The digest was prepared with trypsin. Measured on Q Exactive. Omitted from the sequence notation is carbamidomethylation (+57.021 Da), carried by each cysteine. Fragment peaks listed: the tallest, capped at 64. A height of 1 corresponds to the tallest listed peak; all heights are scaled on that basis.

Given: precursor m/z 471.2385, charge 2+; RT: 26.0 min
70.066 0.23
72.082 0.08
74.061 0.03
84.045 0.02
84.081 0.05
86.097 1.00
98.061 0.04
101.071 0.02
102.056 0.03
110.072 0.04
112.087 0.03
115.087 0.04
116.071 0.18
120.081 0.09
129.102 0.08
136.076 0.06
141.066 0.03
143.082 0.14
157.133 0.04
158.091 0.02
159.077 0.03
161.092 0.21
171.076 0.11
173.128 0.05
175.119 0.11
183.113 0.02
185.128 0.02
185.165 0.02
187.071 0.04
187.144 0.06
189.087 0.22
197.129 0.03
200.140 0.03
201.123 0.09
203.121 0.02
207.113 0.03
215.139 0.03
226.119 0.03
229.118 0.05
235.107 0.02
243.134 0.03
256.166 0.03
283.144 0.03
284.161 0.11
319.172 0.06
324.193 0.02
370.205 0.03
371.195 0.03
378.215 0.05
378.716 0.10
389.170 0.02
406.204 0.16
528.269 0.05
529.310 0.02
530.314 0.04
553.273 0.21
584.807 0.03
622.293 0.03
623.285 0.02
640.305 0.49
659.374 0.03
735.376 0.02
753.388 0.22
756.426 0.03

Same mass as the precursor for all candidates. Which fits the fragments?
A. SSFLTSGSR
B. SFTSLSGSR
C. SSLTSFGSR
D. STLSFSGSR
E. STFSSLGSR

(D)
Matched b and y ions stand at 3 for A, 4 for B, 3 for C, 7 for D and 4 for E.

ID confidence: 99%
Assigned peaks:
y1	175.119
y3	319.172
y4	406.204
y5	553.273
y6	640.305
y7	753.388
b2	189.087
y1-NH3	158.091
y6-H2O	622.293
y7-H2O	735.376
b2-H2O	171.076
b3-H2O	284.161
b4-H2O	371.195
a2	161.092
internal LS-CO	173.128
internal LS-H2O	183.113
internal TL-CO	187.144
internal TL-H2O	197.129
internal LS	201.123
internal SF-CO	207.113
internal TL	215.139
internal SF	235.107
immonium T	74.061
immonium L/I	86.097
immonium R-NH3	112.087
immonium F	120.081